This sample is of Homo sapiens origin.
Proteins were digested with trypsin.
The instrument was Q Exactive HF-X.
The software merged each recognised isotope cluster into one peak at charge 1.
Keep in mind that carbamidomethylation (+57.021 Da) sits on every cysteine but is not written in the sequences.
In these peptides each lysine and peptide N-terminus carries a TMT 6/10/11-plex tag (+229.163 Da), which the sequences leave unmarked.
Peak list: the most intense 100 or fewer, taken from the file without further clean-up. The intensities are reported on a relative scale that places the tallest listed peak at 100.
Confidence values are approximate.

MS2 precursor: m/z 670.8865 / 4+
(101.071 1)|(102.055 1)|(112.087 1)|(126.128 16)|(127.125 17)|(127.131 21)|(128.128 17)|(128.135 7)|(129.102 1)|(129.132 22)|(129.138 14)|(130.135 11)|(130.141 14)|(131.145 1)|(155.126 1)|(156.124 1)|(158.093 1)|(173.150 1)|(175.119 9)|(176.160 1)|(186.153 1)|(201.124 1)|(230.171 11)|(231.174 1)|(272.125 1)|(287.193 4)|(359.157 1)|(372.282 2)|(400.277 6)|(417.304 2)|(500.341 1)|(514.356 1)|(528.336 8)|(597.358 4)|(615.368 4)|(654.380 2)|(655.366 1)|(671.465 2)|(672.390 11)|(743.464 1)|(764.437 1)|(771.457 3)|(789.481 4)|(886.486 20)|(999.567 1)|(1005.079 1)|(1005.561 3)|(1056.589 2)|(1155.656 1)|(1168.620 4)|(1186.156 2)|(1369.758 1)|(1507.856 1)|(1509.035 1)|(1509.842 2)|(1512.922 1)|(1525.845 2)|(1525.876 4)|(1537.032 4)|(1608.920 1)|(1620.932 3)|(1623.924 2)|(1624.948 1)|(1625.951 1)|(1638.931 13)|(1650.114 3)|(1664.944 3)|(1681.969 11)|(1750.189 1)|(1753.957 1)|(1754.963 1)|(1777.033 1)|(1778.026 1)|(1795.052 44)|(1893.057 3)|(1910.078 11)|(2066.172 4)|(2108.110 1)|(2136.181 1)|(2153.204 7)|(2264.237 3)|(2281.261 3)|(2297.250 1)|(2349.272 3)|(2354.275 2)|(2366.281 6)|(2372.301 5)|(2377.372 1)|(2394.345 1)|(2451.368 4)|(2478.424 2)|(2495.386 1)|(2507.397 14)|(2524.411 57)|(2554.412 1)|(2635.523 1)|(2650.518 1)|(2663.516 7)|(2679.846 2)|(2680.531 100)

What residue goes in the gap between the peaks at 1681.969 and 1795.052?
Measured gap 113.083 versus residue mass 113.084: a match to leucine or isoleucine (L/I).

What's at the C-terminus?
The residue is arginine (R).

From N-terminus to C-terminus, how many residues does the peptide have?
It has 18 residues.

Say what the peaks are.
2680.531 p
1795.052 y(11)
129.132 reporter
127.131 reporter
886.486 b(7)
127.125 reporter
128.128 reporter
126.128 reporter
130.141 reporter
129.138 reporter
1681.969 y(10)
130.135 reporter
1910.078 y(12)
230.171 intact tag
175.119 y(1)
528.336 b(3)
128.135 reporter
2153.204 y(15)
400.277 b(2)
2066.172 y(14)
615.368 b(4)
597.358 b(4)-H2O
789.481 y(4)
1525.876 y(8)
1168.620 y(7)
287.193 b(1)
1893.057 y(12)-NH3
1664.944 y(10)-NH3
2281.261 y(16)
771.457 b(6)
1005.561 y(6)
2264.237 y(16)-NH3
654.380 b(5)-H2O
372.282 a(2)
1056.589 b(9)
101.071 Q immonium
1778.026 y(11)-NH3
2377.372 b(16)
743.464 a(6)
999.567 b(8)
1625.951 y(9) iso1
359.157 internal SGVD
500.341 a(3)
514.356 internal GVK
112.087 R-NH3 immonium
2394.345 y(17)
231.174 intact tag iso1
102.055 E immonium
1155.656 b(10)
1507.856 y(8)-H2O
1777.033 y(11)-H2O
272.125 internal GVD
1512.922 b(11)
1005.079 y(13)(2+)
1624.948 y(9)
131.145 reporter
158.093 y(1)-NH3
655.366 b(5)-NH3
2136.181 y(15)-NH3

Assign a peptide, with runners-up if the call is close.
GLQSGVDIGVKYSEKQER
Estimated probability: 99%

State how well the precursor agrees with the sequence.
From the calculated m/z, 670.8864, an error of +0.2 ppm follows.

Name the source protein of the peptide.
Calponin-2 (CNN2, Q99439), residues 135 to 152.

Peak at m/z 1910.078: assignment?
That's y(12) at m/z 1910.078, in other words the last 12 residues (DIGVKYSEKQER), charge 1+.

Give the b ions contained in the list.
b1, b2, b3, b4, b6, b7, b8, b9, b10, b11 and b16.